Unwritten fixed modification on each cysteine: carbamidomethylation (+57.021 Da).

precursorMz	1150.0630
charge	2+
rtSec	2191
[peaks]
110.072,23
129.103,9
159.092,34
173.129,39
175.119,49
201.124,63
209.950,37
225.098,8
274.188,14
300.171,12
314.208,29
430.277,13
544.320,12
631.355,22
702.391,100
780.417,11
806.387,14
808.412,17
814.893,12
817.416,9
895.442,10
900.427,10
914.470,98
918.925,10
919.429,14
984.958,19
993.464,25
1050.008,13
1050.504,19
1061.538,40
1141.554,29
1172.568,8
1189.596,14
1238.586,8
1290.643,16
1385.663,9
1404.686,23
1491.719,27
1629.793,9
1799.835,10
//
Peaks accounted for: 175.12 [y1 +R]; 274.19 [y2 +V]; 430.28 [y4 +GV]; 544.32 [y5 +N]; 631.36 [y6 +S]; 702.39 [y7 +A]; 817.42 [y8 +D]; 914.47 [y9 +P]; 1061.54 [y10 +F]; 1189.60 [y11 +Q]; 1290.64 [y12 +T]; 1404.69 [y13 +N]; 1491.72 [y14 +S]; 814.89 [y15(2+) +H]; 1799.84 [y17 +GN]; 900.43 [y17(2+)]; 993.46 [y18(2+) +W]; 1050.01 [y19(2+) +I]; 201.12 [b2 +TV]; 314.21 [b3 +I]; 808.41 [b7]; 895.44 [b8 +S]; 1238.59 [b11 +NTQ]; 1385.66 [b12 +F]; 1172.57 [y11-NH3]; 806.39 [y15-NH3(2+)]; 984.96 [y18-NH3(2+)]; 173.13 [a2]; 780.42 [a7]; 1141.55 [p-NH3(2+)]; 225.10 [internal HS]; 300.17 [internal IW]; 110.07 [imm(H)]; 159.09 [imm(W)]; 1050.50 [y19(2+) isotope]
ID: TVIWGNHSNTQFPDASNGVVR, 0.99
PTMs: none | Theoretical neutral mass: 2298.1141 Da | Mass error: -1.2 ppm | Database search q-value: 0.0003 | Precursor neutral mass: 2298.111 Da

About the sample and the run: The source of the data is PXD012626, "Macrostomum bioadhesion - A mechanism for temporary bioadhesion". The sample was prepared from Macrostomum lignano. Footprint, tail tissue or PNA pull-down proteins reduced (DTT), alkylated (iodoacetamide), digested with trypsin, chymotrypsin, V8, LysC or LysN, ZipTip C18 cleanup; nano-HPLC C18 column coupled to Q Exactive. Proteins were subjected to digestion with trypsin. Mass spectrometer Q Exactive, fragmentation HCD.